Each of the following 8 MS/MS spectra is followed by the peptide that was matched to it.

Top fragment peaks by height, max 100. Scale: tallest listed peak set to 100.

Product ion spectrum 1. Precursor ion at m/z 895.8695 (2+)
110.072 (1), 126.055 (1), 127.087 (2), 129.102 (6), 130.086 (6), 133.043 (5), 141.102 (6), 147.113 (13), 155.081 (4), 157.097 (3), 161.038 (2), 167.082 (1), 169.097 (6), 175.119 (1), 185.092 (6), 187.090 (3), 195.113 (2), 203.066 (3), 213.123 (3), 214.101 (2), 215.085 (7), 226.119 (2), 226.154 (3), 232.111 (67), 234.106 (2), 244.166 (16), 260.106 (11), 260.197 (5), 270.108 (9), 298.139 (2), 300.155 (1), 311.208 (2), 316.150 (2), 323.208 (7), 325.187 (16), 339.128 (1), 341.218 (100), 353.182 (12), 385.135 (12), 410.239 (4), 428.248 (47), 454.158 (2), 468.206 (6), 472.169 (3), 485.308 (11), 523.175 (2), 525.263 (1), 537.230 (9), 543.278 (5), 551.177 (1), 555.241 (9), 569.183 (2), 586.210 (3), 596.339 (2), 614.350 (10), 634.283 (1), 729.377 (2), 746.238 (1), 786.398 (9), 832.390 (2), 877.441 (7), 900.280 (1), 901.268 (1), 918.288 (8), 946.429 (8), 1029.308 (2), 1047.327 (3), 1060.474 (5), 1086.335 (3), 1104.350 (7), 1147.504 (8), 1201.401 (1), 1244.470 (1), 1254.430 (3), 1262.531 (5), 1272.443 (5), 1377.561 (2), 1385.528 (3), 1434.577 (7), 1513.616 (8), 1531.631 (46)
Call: C(cam)VPGDDSNC(cam)GDEGPAIK
Est. probability: 99%
Mass error: -0.1 ppm; Intensity explained: 42%; Bonds covered: 13 of 16; Precursor neutral mass: 1789.724 Da; Stretches of unproven order: C1-V2, G13-A15
Fragment ions:
y1 +K 147.113
y2 +I 260.197
y5 +GPA 485.308
y6 +E 614.350
y7 +D 729.377
y8 +G 786.398
y9 +C(cam) 946.429
y10 +N 1060.474
y11 +S 1147.504
y12 +D 1262.531
y13 +D 1377.561
y14 +G 1434.577
y15 +P 1531.631
b2 +C(cam)V 260.106
y1-H2O 129.102
y1-NH3 130.086
y6-H2O 596.339
y15-H2O 1513.616
a1 133.043
a2 232.111
internal GPA 226.119
internal PGD 270.108
internal PGDD 385.135
internal PGDDS 472.169
internal PGDDSN 586.210

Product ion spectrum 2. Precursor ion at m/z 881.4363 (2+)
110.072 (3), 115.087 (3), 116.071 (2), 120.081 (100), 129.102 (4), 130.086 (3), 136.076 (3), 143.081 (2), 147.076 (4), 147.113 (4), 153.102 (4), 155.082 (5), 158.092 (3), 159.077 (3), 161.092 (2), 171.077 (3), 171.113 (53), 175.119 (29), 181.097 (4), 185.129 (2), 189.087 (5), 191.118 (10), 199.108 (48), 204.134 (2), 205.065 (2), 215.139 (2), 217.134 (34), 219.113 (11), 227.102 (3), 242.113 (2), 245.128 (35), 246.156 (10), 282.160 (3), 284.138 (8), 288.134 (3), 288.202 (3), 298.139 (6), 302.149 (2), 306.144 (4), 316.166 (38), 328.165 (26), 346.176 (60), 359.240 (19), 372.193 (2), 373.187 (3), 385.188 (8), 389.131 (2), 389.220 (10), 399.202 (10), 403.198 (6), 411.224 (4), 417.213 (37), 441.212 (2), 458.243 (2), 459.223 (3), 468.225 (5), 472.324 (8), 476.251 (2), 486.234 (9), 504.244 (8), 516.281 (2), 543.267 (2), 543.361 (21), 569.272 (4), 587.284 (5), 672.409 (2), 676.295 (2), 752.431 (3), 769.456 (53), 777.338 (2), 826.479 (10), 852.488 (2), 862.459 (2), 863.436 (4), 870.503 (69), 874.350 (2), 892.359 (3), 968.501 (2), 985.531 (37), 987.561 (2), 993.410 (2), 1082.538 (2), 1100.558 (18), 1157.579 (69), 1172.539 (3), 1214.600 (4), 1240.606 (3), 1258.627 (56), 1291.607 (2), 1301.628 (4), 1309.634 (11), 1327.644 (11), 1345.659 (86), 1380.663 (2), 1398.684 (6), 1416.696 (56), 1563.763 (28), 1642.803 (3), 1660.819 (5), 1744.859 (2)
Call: TPFASTGDDTPEAILAR
Est. probability: 99%
Mass error: -0.0 ppm; Intensity explained: 89%; Bonds covered: 16 of 16; Precursor neutral mass: 1760.858 Da; Stretches of unproven order: none
Fragment ions:
y1 +R 175.119
y2 +A 246.156
y3 +L 359.240
y4 +I 472.324
y5 +A 543.361
y6 +E 672.409
y7 +P 769.456
y8 +T 870.503
y9 +D 985.531
y10 +D 1100.558
y11 +G 1157.579
y12 +T 1258.627
y13 +S 1345.659
y14 +A 1416.696
y15 +F 1563.763
y16 +P 1660.819
b2 +TP 199.108
b3 +F 346.176
b4 +A 417.213
b5 +S 504.244
b8 +TGD 777.338
b10 +DT 993.410
y1-NH3 158.092
y7-NH3 752.431
y8-H2O 852.488
y9-NH3 968.501
y10-H2O 1082.538
y12-H2O 1240.606
y13-H2O 1327.644
y14-H2O 1398.684
y16-H2O 1642.803
b2-H2O 181.097
b3-H2O 328.165
b4-H2O 399.202
b5-H2O 486.234
b6-H2O 587.284
b9-H2O 874.350
a2 171.113
a4 389.220
a5 476.251
internal AS 159.077
internal ST-CO 161.092
internal ST-H2O 171.077
internal AI 185.129
internal ST 189.087
internal FA-CO 191.118
internal PF-CO 217.134
internal FA 219.113
internal PE 227.102
internal PF 245.128
internal FAS-H2O 288.134
internal PEA 298.139
internal FAS 306.144
internal PFA 316.166
internal TGDD 389.131
internal PFAS 403.198
internal PEAI 411.224
imm F 120.081

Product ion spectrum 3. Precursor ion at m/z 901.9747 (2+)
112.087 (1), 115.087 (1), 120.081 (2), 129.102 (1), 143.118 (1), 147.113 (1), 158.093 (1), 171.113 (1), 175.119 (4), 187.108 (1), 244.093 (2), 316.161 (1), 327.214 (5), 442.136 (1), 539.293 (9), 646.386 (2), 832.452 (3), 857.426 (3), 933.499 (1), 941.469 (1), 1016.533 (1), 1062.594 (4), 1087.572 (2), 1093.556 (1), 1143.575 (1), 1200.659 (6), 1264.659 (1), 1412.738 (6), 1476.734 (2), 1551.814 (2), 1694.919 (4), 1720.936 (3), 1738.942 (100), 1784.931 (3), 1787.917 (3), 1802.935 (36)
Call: AVRPDLAM(ox)TGEISLTGR
Est. probability: 90%
Mass error: -0.4 ppm; Intensity explained: 39%; Bonds covered: 7 of 16; Precursor neutral mass: 1801.935 Da; Stretches of unproven order: A1-V2, P4-D5, L6-M8, G10-E11, I12-G16
Fragment ions:
y1 +R 175.119
y6 646.386
y8 +GE 832.452
y9 +T 933.499
y12 +LAM(ox) 1264.659
y14 +PD 1476.734
b2 +AV 171.113
b3 +R 327.214
b5 +PD 539.293
y1-NH3 158.093
y3-NH3 316.161
y10-CH4SO 1016.533
y11-CH4SO 1087.572
y12-CH4SO 1200.659
y14-CH4SO 1412.738
b11-CH4SO 1093.556
a2 143.118
p 1802.935
imm R-NH3 112.087

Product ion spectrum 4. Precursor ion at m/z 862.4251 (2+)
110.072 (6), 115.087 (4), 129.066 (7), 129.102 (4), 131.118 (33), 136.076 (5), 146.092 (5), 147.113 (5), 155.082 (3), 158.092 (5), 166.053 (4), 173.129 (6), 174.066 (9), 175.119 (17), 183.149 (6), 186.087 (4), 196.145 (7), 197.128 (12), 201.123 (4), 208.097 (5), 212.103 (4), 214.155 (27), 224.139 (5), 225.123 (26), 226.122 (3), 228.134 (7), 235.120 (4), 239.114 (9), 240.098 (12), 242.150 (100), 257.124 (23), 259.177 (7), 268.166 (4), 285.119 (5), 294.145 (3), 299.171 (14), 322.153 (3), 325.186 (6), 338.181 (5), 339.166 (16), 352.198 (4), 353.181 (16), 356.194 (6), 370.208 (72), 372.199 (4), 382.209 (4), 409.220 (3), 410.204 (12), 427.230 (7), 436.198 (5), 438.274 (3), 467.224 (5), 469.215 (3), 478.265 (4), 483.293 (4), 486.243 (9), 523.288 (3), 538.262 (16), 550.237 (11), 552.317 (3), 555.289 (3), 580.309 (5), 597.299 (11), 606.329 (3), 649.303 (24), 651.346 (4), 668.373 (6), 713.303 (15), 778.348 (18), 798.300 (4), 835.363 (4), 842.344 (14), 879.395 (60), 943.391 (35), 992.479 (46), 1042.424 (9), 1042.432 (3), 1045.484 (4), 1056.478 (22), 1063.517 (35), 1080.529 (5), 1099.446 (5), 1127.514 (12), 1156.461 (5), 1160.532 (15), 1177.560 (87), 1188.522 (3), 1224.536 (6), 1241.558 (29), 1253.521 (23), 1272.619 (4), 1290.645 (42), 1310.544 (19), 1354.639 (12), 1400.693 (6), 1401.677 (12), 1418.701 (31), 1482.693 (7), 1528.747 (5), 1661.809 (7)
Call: IQQINALTEYNNM(ox)R
Est. probability: 99%
Mass error: -0.2 ppm; Intensity explained: 66%; Bonds covered: 12 of 13; Precursor neutral mass: 1722.836 Da; Stretches of unproven order: I1-Q2
Fragment ions:
y1 +R 175.119
y2 +M(ox) 322.153
y3 +N 436.198
y4 +N 550.237
y5 +Y 713.303
y6 +E 842.344
y7 +T 943.391
y8 +L 1056.478
y9 +A 1127.514
y10 +N 1241.558
y11 +I 1354.639
y12 +Q 1482.693
b2 +IQ 242.150
b3 +Q 370.208
b4 +I 483.293
b6 +NA 668.373
y1-NH3 158.092
y3-CH4SO 372.199
y4-CH4SO 486.243
y5-CH4SO 649.303
y6-CH4SO 778.348
y7-CH4SO 879.395
y8-CH4SO 992.479
y9-CH4SO 1063.517
y10-CH4SO 1177.560
y10-NH3 1224.536
y11-CH4SO 1290.645
y12-CH4SO 1418.701
b2-H2O 224.139
b2-NH3 225.123
b3-H2O 352.198
b3-NH3 353.181
b5-NH3 580.309
b6-NH3 651.346
a2 214.155
internal INA 299.171
internal QIN 356.194
internal QINA 427.230
imm Y 136.076

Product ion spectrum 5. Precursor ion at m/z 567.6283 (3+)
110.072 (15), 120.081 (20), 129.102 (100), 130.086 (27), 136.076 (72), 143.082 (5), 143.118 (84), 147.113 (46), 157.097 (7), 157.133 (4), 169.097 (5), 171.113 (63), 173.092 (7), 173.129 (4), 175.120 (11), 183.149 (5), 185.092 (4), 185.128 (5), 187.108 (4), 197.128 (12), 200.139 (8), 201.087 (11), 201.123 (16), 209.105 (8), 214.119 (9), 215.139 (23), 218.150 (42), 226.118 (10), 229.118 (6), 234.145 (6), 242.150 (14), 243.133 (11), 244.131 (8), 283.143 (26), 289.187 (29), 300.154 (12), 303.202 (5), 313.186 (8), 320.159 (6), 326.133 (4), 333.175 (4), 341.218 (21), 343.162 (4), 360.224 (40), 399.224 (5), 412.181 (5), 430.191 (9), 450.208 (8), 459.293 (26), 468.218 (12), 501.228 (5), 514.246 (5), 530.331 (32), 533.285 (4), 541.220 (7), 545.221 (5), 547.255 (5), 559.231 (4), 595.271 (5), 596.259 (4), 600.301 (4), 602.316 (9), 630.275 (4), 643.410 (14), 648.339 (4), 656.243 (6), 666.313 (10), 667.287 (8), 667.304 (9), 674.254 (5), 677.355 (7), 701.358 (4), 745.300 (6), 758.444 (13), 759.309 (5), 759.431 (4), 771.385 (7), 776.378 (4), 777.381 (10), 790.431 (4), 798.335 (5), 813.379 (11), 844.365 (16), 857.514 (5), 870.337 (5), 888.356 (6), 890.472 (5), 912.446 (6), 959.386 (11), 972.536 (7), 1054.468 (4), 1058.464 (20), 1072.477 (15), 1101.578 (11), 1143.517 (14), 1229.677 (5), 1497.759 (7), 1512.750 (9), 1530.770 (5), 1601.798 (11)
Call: VAEGDKEDVDLAVAAAK
Est. probability: 99%
Mass error: +0.1 ppm; Intensity explained: 58%; Bonds covered: 15 of 16; Precursor neutral mass: 1699.863 Da; Stretches of unproven order: G4-D5
Fragment ions:
y1 +K 147.113
y2 +A 218.150
y3 +A 289.187
y4 +A 360.224
y5 +V 459.293
y6 +A 530.331
y7 +L 643.410
y8 +D 758.444
y9 +V 857.514
y10 +D 972.536
y11 +E 1101.578
y12 +K 1229.677
y14++ +GD 701.358
y15 +E 1530.770
y16 +A 1601.798
b2 +VA 171.113
b3 +E 300.154
b6 +GDK 600.301
b8 +ED 844.365
b10 +VD 1058.464
y1-H2O 129.102
y1-NH3 130.086
y2-H2O 200.139
y2-NH3 201.123
y15-H2O 1512.750
a2 143.118
internal AA 143.082
internal LA-CO 157.133
internal AE-CO 173.092
internal LA 185.128
internal AE 201.087
internal AAA 214.119
internal DL 229.118
internal AVA 242.150
internal DK 244.131
internal AVAA 313.186
internal VDLA 399.224
internal EGDK 430.191

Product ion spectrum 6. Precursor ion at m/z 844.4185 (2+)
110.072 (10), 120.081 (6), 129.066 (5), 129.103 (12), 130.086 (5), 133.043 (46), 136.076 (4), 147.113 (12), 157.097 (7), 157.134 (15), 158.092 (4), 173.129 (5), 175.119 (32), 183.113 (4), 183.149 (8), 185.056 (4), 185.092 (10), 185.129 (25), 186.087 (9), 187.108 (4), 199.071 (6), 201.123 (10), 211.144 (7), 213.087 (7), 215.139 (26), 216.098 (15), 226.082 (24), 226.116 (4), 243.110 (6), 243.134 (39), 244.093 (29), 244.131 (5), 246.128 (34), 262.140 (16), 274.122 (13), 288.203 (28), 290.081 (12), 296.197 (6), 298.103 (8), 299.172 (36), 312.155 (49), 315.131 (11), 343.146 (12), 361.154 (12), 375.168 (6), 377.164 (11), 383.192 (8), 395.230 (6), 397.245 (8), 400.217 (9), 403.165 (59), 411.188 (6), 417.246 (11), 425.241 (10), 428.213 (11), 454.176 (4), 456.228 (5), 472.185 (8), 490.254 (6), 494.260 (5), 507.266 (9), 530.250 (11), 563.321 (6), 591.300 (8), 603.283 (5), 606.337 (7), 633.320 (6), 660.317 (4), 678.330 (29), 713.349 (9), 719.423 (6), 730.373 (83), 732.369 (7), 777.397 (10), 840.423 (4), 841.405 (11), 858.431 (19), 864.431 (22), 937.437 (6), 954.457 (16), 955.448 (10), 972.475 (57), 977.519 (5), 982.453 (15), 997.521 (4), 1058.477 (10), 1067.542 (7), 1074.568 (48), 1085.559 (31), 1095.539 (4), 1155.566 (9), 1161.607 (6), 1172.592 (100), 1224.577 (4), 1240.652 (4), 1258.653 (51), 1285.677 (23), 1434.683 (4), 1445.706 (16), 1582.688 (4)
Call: IEC(cam)ISLNQPSEELR
Est. probability: 99%
Mass error: -1.3 ppm; Intensity explained: 53%; Bonds covered: 11 of 13; Precursor neutral mass: 1686.822 Da; Stretches of unproven order: I1-E2, S10-E11
Fragment ions:
y1 +R 175.119
y2 +L 288.203
y3 +E 417.246
y5 +SE 633.320
y6 +P 730.373
y7 +Q 858.431
y8 +N 972.475
y9 +L 1085.559
y10 +S 1172.592
y11 +I 1285.677
y12 +C(cam) 1445.706
b2 +IE 243.134
b3 +C(cam) 403.165
b5 +IS 603.283
y1-NH3 158.092
y3-NH3 400.217
y6-NH3 713.349
y7-H2O 840.423
y7-NH3 841.405
y8-H2O 954.457
y8-NH3 955.448
y9-H2O 1067.542
y10-NH3 1155.566
a2 215.139
a3 375.168
internal PS-CO 157.097
internal IS-CO 173.129
internal IS-H2O 183.113
internal PS 185.092
internal IS 201.123
internal NQ 243.110
internal C(cam)I-CO 246.128
internal C(cam)I 274.122
internal EC(cam) 290.081
internal C(cam)IS-H2O 343.146
internal C(cam)IS 361.154
imm C(cam) 133.043

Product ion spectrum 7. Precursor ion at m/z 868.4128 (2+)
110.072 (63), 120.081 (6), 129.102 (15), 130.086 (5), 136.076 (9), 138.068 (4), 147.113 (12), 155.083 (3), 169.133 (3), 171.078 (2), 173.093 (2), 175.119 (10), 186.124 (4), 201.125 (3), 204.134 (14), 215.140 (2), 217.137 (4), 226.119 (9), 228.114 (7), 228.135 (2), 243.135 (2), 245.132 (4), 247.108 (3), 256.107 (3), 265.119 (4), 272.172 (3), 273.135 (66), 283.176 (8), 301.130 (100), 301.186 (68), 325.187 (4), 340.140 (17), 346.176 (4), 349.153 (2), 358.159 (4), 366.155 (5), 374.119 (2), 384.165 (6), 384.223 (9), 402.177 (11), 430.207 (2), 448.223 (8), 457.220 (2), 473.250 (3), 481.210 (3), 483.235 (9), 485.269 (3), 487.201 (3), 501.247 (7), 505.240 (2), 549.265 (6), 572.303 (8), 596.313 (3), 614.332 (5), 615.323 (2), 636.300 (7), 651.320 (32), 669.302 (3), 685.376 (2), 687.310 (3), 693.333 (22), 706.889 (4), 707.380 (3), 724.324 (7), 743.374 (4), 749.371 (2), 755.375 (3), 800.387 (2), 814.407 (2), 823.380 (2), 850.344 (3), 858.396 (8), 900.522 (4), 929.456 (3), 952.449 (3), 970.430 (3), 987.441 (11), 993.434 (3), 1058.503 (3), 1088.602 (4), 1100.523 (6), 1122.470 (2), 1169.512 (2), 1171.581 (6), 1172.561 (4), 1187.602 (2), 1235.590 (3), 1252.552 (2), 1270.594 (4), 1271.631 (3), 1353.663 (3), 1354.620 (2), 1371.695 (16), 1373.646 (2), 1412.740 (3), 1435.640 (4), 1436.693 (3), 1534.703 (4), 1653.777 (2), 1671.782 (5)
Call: HYTVLEDELSTM(ox)PGK
Est. probability: 99%
Mass error: -1.4 ppm; Intensity explained: 69%; Bonds covered: 13 of 14; Precursor neutral mass: 1734.811 Da; Stretches of unproven order: H1-Y2
Fragment ions:
y1 +K 147.113
y2 +G 204.134
y3 +P 301.186
y4 +M(ox) 448.223
y5 +T 549.265
y6 +S 636.300
y11 1235.590
b2 +HY 301.130
b3 +T 402.177
b4 +V 501.247
b5 +L 614.332
b6 +E 743.374
b7 +D 858.396
b8 +E 987.441
b9 +L 1100.523
b12 +STM(ox) 1435.640
y1-H2O 129.102
y1-NH3 130.086
y2-H2O 186.124
y3-H2O 283.176
y4-CH4SO 384.223
y5-CH4SO 485.269
y6-CH4SO 572.303
y9-CH4SO 929.456
y10-CH4SO 1058.503
y11-CH4SO 1171.581
y13-CH4SO 1371.695
b3-H2O 384.165
b4-H2O 483.235
b5-H2O 596.313
b11-H2O 1270.594
a2 273.135
a4 473.250
internal PG 155.083
internal TV 201.125
internal LE-CO 215.140
internal LE 243.135
internal YT-H2O 247.108
internal YT 265.119
internal LED 358.159
internal EDE 374.119
internal LEDE 487.201
imm H 110.072
imm Y 136.076

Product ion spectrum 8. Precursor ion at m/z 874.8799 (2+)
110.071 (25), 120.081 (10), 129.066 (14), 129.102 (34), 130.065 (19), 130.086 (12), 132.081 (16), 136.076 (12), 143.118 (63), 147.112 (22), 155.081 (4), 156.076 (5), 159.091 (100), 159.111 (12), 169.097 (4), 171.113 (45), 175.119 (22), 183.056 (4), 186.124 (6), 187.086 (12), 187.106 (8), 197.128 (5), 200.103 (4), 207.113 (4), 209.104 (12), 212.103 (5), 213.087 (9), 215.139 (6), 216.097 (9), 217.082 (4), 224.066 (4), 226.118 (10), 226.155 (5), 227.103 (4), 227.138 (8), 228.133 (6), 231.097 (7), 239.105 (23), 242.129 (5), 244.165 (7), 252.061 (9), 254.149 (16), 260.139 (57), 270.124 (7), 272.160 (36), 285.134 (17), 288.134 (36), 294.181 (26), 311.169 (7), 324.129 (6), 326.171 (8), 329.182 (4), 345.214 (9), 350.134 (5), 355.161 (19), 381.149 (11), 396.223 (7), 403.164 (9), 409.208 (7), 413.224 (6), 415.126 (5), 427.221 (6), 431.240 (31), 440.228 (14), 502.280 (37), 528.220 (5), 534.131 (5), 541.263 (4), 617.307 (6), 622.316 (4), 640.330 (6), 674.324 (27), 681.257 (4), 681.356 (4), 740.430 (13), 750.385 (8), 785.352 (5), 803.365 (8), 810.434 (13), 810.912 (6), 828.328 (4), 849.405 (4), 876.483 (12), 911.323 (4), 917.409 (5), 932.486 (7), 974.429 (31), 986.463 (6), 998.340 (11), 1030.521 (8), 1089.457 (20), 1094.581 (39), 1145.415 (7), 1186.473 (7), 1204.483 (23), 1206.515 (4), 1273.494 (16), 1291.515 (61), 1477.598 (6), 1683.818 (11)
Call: GITWSDDGNEGDAHFK
Est. probability: 99%
Mass error: +0.8 ppm; Intensity explained: 62%; Bonds covered: 14 of 15; Precursor neutral mass: 1747.745 Da; Stretches of unproven order: G1-I2
Fragment ions:
y1 +K 147.112
y2 +F 294.181
y3 +H 431.240
y4 +A 502.280
y5 +D 617.307
y6 +G 674.324
y7 +E 803.365
y8 +N 917.409
y9 +G 974.429
y10 +D 1089.457
y11 +D 1204.483
y12 +S 1291.515
y13 +W 1477.598
b2 +GI 171.113
b3 +T 272.160
y1-H2O 129.102
y1-NH3 130.086
y7-H2O 785.352
y11-H2O 1186.473
y12-H2O 1273.494
b3-H2O 254.149
b4-H2O 440.228
a2 143.118
a3 244.165
internal IT-H2O 197.128
internal AH 209.104
internal IT 215.139
internal TW-CO 260.139
internal TW-H2O 270.124
internal HF 285.134
internal TW 288.134
internal DAH 324.129
internal GDAH 381.149
imm H 110.071
imm F 120.081
imm W 159.091

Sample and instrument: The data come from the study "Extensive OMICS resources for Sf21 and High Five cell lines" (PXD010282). Species listed for the study: Spodoptera frugiperda and Trichoplusia ni. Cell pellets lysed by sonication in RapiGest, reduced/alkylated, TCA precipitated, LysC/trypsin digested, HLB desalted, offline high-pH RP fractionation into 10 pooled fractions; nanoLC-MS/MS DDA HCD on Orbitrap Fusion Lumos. The enzyme used for digestion was trypsin. Fragments with a clear isotope pattern were recalculated as singly charged ions.